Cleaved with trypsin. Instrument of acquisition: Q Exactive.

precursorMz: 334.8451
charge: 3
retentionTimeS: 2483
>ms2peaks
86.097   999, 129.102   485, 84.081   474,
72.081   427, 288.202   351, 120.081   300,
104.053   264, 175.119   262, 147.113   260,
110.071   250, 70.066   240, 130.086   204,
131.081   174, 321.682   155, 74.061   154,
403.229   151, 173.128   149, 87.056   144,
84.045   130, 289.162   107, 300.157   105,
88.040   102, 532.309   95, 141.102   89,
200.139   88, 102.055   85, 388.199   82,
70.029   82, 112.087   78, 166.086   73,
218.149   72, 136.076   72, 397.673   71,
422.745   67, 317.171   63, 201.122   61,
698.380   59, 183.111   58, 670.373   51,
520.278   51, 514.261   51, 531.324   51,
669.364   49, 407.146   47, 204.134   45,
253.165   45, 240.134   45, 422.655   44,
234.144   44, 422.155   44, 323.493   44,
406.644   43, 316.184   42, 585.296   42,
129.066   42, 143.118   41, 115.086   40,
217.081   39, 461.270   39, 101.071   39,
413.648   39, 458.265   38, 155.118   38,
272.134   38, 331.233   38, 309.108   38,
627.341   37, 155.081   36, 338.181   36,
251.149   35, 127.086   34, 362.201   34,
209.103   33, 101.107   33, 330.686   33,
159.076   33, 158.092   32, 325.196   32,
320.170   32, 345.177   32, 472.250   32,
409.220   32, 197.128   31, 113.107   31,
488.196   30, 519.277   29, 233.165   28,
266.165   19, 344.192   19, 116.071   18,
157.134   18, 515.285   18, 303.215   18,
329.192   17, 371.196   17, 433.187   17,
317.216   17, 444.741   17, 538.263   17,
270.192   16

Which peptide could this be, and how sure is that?
NLDEKDLR
Estimated probability: 0.99
Other possibilities: n/a

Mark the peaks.
E-H2O immonium (84.05), K-NH3 immonium (84.08), L/I immonium (86.10), a1 (87.06), D immonium (88.04), K immonium (101.11), E immonium (102.06), R-NH3 immonium (112.09), y1-NH3 (158.09), y1 (175.12), a2 (200.14), y4²⁺ (266.17), y2-H2O (270.19), y2 (288.20), y5-H2O²⁺ (321.68), y5²⁺ (330.69), y6²⁺ (388.20), y3 (403.23), y7²⁺ (444.74), int. DEKD (488.20), y4 (531.32)

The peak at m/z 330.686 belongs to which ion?
m/z 330.686 corresponds to y5²⁺, i.e. the last 5 residues (EKDLR), charge 2+.

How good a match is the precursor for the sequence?
Theoretical m/z = 334.8453, thus error = -0.7 ppm.